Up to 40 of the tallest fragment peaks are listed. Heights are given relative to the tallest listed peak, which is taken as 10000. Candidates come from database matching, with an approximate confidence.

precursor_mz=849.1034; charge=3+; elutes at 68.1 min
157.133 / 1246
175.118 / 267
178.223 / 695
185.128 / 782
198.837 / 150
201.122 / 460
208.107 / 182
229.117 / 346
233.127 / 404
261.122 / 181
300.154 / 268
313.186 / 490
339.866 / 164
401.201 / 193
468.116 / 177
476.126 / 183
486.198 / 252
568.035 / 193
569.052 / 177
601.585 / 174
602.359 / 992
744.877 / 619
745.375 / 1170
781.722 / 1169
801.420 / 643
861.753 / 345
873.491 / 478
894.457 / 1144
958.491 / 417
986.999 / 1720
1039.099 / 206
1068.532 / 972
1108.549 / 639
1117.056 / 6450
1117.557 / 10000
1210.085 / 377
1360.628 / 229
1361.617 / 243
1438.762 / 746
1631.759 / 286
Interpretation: ALQPYGGAWLNSWLDRDLGISGR, 99%
PTMs: none
Chemical formula: C115H173N33O33
Monoisotopic mass: 2544.2874 Da
Mass error: +0.4 ppm
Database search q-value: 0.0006
Organism: Mycolicibacterium smegmatis
Termini: one end was not made by the enzyme
Matched peaks:
a2+: 157.133
y1+: 175.118
b2+: 185.128
int IS: 201.122
int LD: 229.117
int PY-CO: 233.127
int PY: 261.122
b3+: 313.186
y6+: 602.359
y13++: 744.877
y14++: 801.420
y8+: 873.491
y15++: 894.457
y17++: 958.491
y18++: 986.999
y19++: 1068.532
y20-NH3++: 1108.549
y20++: 1117.056
y20++ isotope: 1117.557

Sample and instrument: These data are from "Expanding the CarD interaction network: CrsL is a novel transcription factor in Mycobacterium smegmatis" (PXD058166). The sample was sourced from Mycolicibacterium smegmatis. FLAG pull-downs were used to find interaction partners of the essential transcription factor CarD and of ApeB in Mycobacterium smegmatis. Eluates from CarD-FLAG, ApeB-FLAG and untagged wild-type strains were analysed at exponential and stationary growth phase, one run each. Sample details: material: cells; genotype: ApeB-FLAG; treatment: anhydrotetracycline induction; dose: 10 ng/mL anhydrotetracycline; time: stationary phase (24 h); medium: Middlebrook 7H9 with 0.2% glycerol and 0.05% Tween 80; extract: anti-FLAG immunoprecipitation eluate. Digestion protease: trypsin. Setup: Orbitrap Fusion Lumos, HCD.